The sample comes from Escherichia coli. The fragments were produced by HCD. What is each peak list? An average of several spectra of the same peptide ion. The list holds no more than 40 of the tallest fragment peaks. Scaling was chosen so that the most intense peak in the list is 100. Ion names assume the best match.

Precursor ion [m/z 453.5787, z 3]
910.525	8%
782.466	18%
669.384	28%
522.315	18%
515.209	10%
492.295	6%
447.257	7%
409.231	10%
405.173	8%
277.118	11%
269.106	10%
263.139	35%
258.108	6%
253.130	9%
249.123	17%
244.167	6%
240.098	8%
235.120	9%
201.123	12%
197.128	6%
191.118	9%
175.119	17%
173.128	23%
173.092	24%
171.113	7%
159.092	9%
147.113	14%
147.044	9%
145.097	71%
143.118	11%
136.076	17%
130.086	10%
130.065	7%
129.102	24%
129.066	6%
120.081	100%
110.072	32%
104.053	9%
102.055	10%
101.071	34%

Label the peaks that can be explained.
* 101.07 = imm(Q)
* 102.06 = imm(E)
* 110.07 = imm(H)
* 120.08 = imm(F)
* 145.10 = a2
* 173.09 = b2
* 235.12 = y2-H2O
* 240.10 = int(EQ-H2O)
* 249.12 = int(FE-CO)
* 253.13 = y2
* 258.11 = int(EQ)
* 277.12 = int(FE)
* 405.17 = int(FEQ)
* 409.23 = y3
* 447.26 = y7-NH3++
* 522.32 = y4
* 669.38 = y5
* 782.47 = y6
* 910.53 = y7

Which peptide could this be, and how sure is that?
TAFEQLFIRPH
How sure: very strong, 99%

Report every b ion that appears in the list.
b2.